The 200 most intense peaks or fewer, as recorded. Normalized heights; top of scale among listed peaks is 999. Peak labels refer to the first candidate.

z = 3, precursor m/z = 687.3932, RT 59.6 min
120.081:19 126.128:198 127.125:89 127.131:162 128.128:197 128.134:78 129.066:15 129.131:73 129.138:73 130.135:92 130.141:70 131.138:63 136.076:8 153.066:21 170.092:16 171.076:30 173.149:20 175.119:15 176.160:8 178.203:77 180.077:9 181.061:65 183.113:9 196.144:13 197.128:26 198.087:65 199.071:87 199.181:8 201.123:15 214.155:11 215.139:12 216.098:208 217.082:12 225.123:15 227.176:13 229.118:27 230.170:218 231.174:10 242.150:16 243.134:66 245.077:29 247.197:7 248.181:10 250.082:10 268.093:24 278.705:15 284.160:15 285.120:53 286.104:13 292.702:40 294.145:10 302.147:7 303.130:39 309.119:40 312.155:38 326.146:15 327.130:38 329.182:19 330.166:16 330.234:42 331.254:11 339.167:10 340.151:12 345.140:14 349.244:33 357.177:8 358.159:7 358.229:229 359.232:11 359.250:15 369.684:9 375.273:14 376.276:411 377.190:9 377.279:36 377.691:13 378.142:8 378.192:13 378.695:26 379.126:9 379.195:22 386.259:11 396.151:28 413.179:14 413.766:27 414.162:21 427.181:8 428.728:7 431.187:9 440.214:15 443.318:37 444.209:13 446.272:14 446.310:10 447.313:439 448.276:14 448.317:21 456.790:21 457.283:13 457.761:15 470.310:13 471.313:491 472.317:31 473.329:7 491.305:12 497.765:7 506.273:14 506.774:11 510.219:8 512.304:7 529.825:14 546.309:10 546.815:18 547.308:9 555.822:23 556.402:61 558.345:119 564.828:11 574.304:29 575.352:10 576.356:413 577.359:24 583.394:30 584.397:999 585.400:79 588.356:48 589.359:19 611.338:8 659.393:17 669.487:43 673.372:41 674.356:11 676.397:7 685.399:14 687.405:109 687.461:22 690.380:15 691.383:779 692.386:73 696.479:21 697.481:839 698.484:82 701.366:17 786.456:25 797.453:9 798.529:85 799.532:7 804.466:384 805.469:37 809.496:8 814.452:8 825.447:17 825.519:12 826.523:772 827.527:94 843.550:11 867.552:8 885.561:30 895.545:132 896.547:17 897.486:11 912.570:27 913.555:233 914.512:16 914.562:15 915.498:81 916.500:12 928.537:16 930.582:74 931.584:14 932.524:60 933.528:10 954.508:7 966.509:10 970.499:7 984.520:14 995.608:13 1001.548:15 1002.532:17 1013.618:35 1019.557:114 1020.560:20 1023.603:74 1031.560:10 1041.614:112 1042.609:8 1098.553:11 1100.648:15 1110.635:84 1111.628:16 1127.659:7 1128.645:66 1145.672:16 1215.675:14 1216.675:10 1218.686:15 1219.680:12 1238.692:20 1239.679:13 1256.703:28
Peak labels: 376.276 -> y1 +K(+229.16) | 447.313 -> y2 +A | 576.356 -> y3 +E | 691.383 -> y4 +D | 804.466 -> y5 +L | 932.524 -> y6 +Q | 1019.557 -> y7 +S | 358.229 -> b1 +(+229.16)-Q | 471.313 -> b2 +L | 584.397 -> b3 +L | 697.481 -> b4 +L | 826.523 -> b5 +E | 913.555 -> b6 +S | 1041.614 -> b7 +Q | 1128.645 -> b8 +S | 1256.703 -> b9 +Q | 359.250 -> y1-NH3 | 558.345 -> y3-H2O | 673.372 -> y4-H2O | 674.356 -> y4-NH3 | 786.456 -> y5-H2O | 914.512 -> y6-H2O | 915.498 -> y6-NH3 | 457.761 -> y6-H2O(2+) | 1001.548 -> y7-H2O | 1002.532 -> y7-NH3 | 809.496 -> b5-NH3 | 895.545 -> b6-H2O | 1023.603 -> b7-H2O | 1110.635 -> b8-H2O | 1238.692 -> b9-H2O | 1239.679 -> b9-NH3 | 330.234 -> a1 | 443.318 -> a2 | 556.402 -> a3 | 669.487 -> a4 | 798.529 -> a5 | 885.561 -> a6 | 1013.618 -> a7 | 1100.648 -> a8 | 198.087 -> int SQ-H2O | 199.071 -> int ES-H2O | 199.181 -> int LL-CO | 201.123 -> int LD-CO | 214.155 -> int QL-CO | 215.139 -> int LE-CO | 216.098 -> int SQ | 217.082 -> int ES | 225.123 -> int LE-H2O | 227.176 -> int LL | 229.118 -> int LD | 242.150 -> int QL | 243.134 -> int LE | 245.077 -> int DE | 285.120 -> int SQS-H2O | 303.130 -> int SQS | 312.155 -> int LES-H2O | 327.130 -> int ESQ-H2O | 329.182 -> int SQL | 330.166 -> int LES | 340.151 -> int LDE-H2O | 345.140 -> int ESQ | 357.177 -> int QLD | 358.159 -> int LDE | 431.187 -> int SQSQ | 444.209 -> int SQLD | 230.170 -> whole tag | 126.128 -> reporter ion | 127.125 -> reporter ion | 127.131 -> reporter ion | 128.128 -> reporter ion | 128.134 -> reporter ion | 129.131 -> reporter ion | 129.138 -> reporter ion | 130.135 -> reporter ion | 130.141 -> reporter ion | 131.138 -> reporter ion | 231.174 -> whole tag iso1 | 359.232 -> b1 iso1 | 377.279 -> y1 iso1 | 448.317 -> y2 iso1 | 472.317 -> b2 iso1 | 577.359 -> y3 iso1 | 585.400 -> b3 iso1 | 692.386 -> y4 iso1 | 698.484 -> b4 iso1 | 799.532 -> a5 iso1 | 805.469 -> y5 iso1 | 827.527 -> b5 iso1 | 896.547 -> b6-H2O iso1 | 914.562 -> b6 iso1 | 916.500 -> y6-NH3 iso1 | 933.528 -> y6 iso1 | 1020.560 -> y7 iso1 | 1042.609 -> b7 iso1
Best match: (+229.16)-QLLLESQSQLDEAK(+229.16)
Conf.: near certain, 99%
PTMs: a TMT 6/10/11-plex tag on the N-terminus and a TMT 6/10/11-plex tag on K14
Elemental formula: C84[13C]8H156N20[15N]2O30
Share of listed intensity explained: 85%
Bond coverage: 13 of 13
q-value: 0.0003
Source protein: Ribosome-binding protein 1 (Rrbp1, Q99PL5)
Protein positions: 1427-1440
Measured neutral mass: 2059.158 Da

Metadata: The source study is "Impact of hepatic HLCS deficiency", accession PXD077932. The sample originates from Mus musculus. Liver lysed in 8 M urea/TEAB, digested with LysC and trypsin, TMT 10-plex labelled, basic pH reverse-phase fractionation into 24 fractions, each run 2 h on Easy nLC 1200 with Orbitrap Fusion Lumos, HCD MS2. The sample: run type: fraction series; material: liver; genotype: Hlcs floxed; time: 24 h fasted; tmt mix: eGFP-injected control and iCre-injected Hlcs liver knockout; fraction: 3. Cleaved with trypsin. Acquisition: HCD on Orbitrap Fusion Lumos.